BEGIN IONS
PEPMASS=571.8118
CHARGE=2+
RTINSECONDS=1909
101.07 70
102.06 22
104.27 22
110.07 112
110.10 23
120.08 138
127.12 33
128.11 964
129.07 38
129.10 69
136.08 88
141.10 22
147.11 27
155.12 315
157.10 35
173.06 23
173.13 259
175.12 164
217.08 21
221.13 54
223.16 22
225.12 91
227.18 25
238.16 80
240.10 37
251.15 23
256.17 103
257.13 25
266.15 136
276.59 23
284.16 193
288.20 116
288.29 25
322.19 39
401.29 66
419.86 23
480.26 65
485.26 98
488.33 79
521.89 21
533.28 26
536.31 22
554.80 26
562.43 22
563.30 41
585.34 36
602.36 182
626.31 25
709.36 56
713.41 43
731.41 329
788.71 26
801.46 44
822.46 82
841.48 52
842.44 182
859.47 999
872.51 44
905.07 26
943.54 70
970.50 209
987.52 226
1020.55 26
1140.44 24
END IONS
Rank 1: (ac)-LQQENSILR [very strong]
Mods: acetylation on the N-terminus | Calculated monoisotopic mass: 1141.6091 Da | Precursor mass error: -0.1 ppm | Bond coverage: 8 of 8 | Precursor neutral mass: 1141.609 Da | Order taken from the database: none
Labelled peaks:
  175.12 y(1)
  288.20 y(2)
  401.29 y(3)
  488.33 y(4)
  602.36 y(5)
  731.41 y(6)
  859.47 y(7)
  987.52 y(8)
  284.16 b(2)
  585.34 y(5)-NH3
  713.41 y(6)-H2O
  842.44 y(7)-NH3
  970.50 y(8)-NH3
  485.26 y(8)-H2O++
  266.15 b(2)-H2O
  128.11 a(1)
  256.17 a(2)
  563.30 parent-NH3++
  227.18 int IL
  257.13 int QQ
  101.07 immonium Q
  102.06 immonium E

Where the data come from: Sampled organism(s): Homo sapiens. The protease used was trypsin. For these spectra the fragmentation method was HCD.